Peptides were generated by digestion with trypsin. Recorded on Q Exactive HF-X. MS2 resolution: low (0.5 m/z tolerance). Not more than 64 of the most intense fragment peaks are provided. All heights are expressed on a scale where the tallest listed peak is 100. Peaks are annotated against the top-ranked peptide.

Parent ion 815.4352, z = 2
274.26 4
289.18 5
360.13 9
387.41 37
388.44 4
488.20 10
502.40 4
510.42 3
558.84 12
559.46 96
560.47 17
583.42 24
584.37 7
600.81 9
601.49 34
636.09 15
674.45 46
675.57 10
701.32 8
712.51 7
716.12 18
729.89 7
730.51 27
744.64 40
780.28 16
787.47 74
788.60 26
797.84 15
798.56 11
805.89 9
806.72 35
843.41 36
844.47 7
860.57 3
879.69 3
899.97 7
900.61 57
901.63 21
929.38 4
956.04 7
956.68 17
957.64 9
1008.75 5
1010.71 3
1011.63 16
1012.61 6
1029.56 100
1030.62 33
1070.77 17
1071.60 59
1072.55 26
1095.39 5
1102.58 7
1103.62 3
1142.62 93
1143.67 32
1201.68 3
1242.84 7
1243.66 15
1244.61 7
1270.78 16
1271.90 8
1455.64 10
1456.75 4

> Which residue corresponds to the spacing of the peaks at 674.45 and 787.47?
The gap amounts to 113.02; the matching residue is leucine or isoleucine (L/I) at residue mass 113.08.

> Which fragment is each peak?
274.26 = y2 +VR, 387.41 = y3 +I, 502.40 = y4 +D, 559.46 = y5 +G, 674.45 = y6 +D, 787.47 = y7 +L, 900.61 = y8 +I, 1029.56 = y9 +E, 1142.62 = y10 +L, 1270.78 = y11 +K, 636.09 = y11^2, 716.12 = y12^2 +C[Carbamidomethyl], 744.64 = y13^2 +G, 780.28 = y14^2 +A, 360.13 = b4, 488.20 = b5 +K, 601.49 = b6 +L, 730.51 = b7 +E, 843.41 = b8 +I, 956.68 = b9 +L, 1071.60 = b10 +D, 1243.66 = b12 +GD, 1455.64 = b14 +IV, 1011.63 = y9-H2O, 583.42 = b6-H2O, 712.51 = b7-H2O, 806.72 = prec-H2O^2, 388.44 = y3+i, 560.47 = y5+i, 675.57 = y6+i, 788.60 = y7+i, 844.47 = b8+i, 901.63 = y8+i, 957.64 = b9+i, 1030.62 = y9+i, 1072.55 = b10+i, 1143.67 = y10+i, 1244.61 = b12+i, 1271.90 = y11+i, 1456.75 = b14+i

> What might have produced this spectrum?
1. AAGC[Carbamidomethyl]KLEILDGDIVR - near certain, 99%

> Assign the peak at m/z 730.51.
The m/z 730.51 peak is b7, meaning the first 7 residues (AAGCKLE), charge 1+.

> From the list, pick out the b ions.
b4, b5, b6, b7, b8, b9, b10, b12 and b14.

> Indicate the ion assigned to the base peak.
The peak at m/z 1029.56 is y9: the last 9 residues (EILDGDIVR), charge 1+.